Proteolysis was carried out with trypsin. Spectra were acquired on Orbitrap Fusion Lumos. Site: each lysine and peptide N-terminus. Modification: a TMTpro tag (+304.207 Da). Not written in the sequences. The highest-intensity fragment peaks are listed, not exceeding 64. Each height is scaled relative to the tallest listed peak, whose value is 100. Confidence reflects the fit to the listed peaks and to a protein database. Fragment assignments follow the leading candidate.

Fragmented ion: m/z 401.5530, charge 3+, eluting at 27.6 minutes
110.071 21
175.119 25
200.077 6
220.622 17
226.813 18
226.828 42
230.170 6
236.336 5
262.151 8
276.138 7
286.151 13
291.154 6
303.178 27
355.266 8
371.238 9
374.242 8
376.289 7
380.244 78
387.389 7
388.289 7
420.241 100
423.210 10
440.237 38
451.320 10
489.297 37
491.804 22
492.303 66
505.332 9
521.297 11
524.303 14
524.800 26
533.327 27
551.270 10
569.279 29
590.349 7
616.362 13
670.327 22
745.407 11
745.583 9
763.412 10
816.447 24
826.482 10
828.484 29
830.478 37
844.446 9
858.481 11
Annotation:
| m/z | ion |
|---|---|
| 175.119 | y1 |
| 303.178 | y2 |
| 440.237 | y3 |
| 220.622 | y3^2 |
| 569.279 | y4 |
| 670.327 | y5 |
| 420.241 | b1 |
| 533.327 | b2 |
| 763.412 | b4 |
| 286.151 | y2-NH3 |
| 423.210 | y3-NH3 |
| 551.270 | y4-H2O |
| 276.138 | y4-H2O^2 |
| 616.362 | b3-H2O |
| 745.407 | b4-H2O |
| 505.332 | a2 |
| 110.071 | imm(H) |
Putative peptide: DLTEHQR
Confidence: confident, 99%
Molecular formula: C44[13C]7H84N14[15N]2O17; Calculated monoisotopic mass: 1201.6376 Da; Share of listed intensity explained: 42%; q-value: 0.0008; Neutral mass: 1201.637 Da